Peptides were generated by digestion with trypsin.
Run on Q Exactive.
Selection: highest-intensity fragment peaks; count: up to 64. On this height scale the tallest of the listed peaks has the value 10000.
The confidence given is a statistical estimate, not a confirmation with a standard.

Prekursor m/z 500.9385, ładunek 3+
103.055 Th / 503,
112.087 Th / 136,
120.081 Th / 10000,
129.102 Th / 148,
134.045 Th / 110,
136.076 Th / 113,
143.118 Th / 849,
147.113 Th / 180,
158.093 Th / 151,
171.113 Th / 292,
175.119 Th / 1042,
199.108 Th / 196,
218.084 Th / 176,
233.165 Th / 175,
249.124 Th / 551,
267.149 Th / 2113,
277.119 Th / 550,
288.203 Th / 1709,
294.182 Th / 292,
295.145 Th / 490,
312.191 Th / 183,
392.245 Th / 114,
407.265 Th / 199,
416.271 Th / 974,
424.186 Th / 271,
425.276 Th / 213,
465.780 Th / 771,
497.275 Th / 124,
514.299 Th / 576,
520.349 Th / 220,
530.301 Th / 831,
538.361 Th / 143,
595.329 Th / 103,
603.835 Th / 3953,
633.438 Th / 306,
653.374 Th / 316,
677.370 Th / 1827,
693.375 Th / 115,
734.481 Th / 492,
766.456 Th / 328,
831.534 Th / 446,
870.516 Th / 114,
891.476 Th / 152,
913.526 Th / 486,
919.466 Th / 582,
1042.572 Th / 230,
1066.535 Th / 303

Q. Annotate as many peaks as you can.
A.
  175.119 y1
  288.203 y2
  514.299 y4
  392.245 y6^2
  465.780 y7^2
  530.301 y8^2
  603.835 y9^2
  677.370 y10^2
  295.145 b2
  158.093 y1-17
  497.275 y4-17
  653.374 y5-17
  766.456 y6-17
  913.526 y7-17
  1042.572 y8-17
  267.149 a2
  249.124 int FE-28
  277.119 int FE
  424.186 int FFE
  112.087 Imm-R-17
  120.081 Imm-F

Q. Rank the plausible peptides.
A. FFFEFIRPELR
Conf.: 98%
Probable co-eluting peptide: GIPTLLLFK (2+, m/z 501.32): y1 147.113, b2 171.113, y2 294.182, y3 407.265, y4 520.349, y5 633.438, y6 734.481, y7 831.534